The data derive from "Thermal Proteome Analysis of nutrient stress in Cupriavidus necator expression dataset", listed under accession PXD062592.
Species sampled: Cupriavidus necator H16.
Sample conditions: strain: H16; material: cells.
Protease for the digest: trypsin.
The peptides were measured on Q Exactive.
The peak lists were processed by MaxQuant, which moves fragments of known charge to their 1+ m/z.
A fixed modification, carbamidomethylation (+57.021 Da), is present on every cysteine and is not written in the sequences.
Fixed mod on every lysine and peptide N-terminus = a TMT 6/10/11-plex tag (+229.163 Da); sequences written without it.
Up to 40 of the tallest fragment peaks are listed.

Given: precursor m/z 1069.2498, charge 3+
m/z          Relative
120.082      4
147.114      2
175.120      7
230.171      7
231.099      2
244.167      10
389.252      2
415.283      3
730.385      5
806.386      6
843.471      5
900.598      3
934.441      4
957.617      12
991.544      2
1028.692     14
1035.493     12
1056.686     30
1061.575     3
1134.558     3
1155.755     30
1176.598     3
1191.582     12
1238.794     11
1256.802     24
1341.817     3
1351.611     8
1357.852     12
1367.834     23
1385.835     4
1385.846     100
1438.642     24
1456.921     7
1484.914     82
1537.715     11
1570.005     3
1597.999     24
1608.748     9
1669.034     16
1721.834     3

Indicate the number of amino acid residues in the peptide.
Residues: 25.

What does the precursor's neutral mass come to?
In daltons, 3204.728, from (m/z − 1.00728) × 3.

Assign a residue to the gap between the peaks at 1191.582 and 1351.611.
Observed difference: 160.029. Matching residue: cysteine (C) with carbamidomethylation. Residue mass: 160.031.

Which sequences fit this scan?
#1 LKEAGVVTEVIAVSCGVTQCQETLR 99%

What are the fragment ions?
y(1) at 175.120, y(3) at 389.252, y(6) at 806.386, y(7) at 934.441, y(8) at 1035.493, y(9) at 1134.558, y(10) at 1191.582, y(11) at 1351.611, y(12) at 1438.642, y(13) at 1537.715, y(14) at 1608.748, y(15) at 1721.834, b(3)++ at 415.283, b(4) at 900.598, b(5) at 957.617, b(6) at 1056.686, b(7) at 1155.755, b(8) at 1256.802, b(9) at 1385.835, b(10) at 1484.914, b(11) at 1597.999, b(12) at 1669.034, b(8)-H2O at 1238.794, b(9)-H2O at 1367.834, a(6) at 1028.692, a(9) at 1357.852, a(10) at 1456.921, a(11) at 1570.005, internal TE at 231.099, whole tag at 230.171

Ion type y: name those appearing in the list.
y1, y3, y6, y7, y8, y9, y10, y11, y12, y13, y14 and y15.

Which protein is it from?
Electron transfer flavoprotein subunit beta (fixA, Q0KDG0), residues 49 to 73.

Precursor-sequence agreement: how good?
Error +0.7 ppm vs. calculated m/z 1069.2490.